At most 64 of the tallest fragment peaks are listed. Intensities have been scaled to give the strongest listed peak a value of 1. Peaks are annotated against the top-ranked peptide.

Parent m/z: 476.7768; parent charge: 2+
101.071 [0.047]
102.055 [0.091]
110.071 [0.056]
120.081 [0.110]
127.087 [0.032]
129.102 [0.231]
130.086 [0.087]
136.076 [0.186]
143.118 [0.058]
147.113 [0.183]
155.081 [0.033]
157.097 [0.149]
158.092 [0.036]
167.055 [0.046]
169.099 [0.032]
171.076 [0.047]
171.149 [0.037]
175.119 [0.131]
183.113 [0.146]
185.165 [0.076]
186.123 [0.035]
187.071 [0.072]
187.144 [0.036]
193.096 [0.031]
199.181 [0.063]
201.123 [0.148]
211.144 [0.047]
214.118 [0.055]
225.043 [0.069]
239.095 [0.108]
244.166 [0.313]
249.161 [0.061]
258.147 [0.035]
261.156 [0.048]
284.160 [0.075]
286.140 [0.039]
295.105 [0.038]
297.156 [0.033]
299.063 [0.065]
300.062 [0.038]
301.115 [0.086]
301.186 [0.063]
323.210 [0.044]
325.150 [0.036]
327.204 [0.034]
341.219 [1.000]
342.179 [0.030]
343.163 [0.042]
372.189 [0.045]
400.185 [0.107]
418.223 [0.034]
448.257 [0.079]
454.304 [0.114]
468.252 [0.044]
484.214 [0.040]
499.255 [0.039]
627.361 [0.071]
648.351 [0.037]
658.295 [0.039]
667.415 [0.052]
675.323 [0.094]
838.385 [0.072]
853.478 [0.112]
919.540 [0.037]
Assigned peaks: 147.113: y(1)+ +K, 244.166: y(2)+ +P, 341.219: y(3)+ +P, 454.304: y(4)+ +L, 667.415: y(6)+ +NV, 853.478: y(8)+ +GE, 157.097: b(2)+ +VG, 286.140: b(3)+ +E, 400.185: b(4)+ +N, 499.255: b(5)+ +V, 130.086: y(1)-NH3+, 323.210: y(3)-H2O+, 129.102: a(2)+, 258.147: a(3)+, 372.189: a(4)+, 186.123: int NV-CO, 187.071: int GE, 211.144: int LP, 214.118: int NV, 301.115: int GEN, 325.150: int ENV-H2O, 327.204: int NVL, 343.163: int ENV, 102.055: immonium E
Interpretation: VGENVLPPK
Chance of being right: 99%
Mods: none
Calculated monoisotopic mass: 951.5389 Da
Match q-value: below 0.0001
From protein: Protein PRRC2C (PRRC2C, Q9Y520)
Residues: 1527-1535
Organism: Homo sapiens
Neutral mass: 951.539 Da
Order taken from the database: none

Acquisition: Taxon: Homo sapiens. Sample details: strain: OSU-CLL; material: cells; treatment: alkyne-tagged analog 19; time: 2 h; extract: click-chemistry biotin azide streptavidin pull-down, tryptic digest. Protease used: trypsin. Fragmentation was carried out by HCD, with Orbitrap Fusion Lumos as the instrument.